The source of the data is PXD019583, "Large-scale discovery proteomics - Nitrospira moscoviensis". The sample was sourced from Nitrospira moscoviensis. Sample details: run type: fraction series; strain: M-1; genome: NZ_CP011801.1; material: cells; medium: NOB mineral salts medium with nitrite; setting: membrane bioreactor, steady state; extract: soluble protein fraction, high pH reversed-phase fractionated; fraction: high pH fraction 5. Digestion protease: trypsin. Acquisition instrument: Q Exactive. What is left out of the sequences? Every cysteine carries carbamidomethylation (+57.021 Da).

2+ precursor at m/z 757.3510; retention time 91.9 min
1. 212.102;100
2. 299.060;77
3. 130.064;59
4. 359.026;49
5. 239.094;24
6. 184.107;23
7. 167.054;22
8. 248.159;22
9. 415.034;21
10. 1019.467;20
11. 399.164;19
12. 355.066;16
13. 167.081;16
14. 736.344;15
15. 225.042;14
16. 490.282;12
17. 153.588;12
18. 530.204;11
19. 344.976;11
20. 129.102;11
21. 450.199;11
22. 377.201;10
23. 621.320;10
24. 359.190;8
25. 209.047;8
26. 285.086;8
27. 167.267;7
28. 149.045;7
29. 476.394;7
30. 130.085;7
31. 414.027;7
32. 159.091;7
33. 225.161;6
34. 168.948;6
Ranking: {"[-17.0265]-QTAPNPWDMIETK": "very strong, 99%"}
Modifications: cyclisation to pyroglutamate on the N-terminus | Chemical formula: C67H100N16O22S | Calculated mass: 1512.6919 Da | Precursor mass error: -2.9 ppm | Intensity explained: 18% | Bonds covered: 6 of 12 | Source protein: Small ribosomal subunit protein bS1 (rpsA, A0A0K2G782) | Protein positions: 356-368 | Organism: Nitrospira moscoviensis | Order taken from the database: Q1-N5, P6-W7, T12-K13
Assigned peaks: 129.102 y1-H2O, 130.085 y1-NH3, 159.091 immonium W, 248.159 y2, 359.190 y3-H2O, 377.201 y3, 490.282 y4, 621.320 y5, 736.344 y6, 1019.467 y8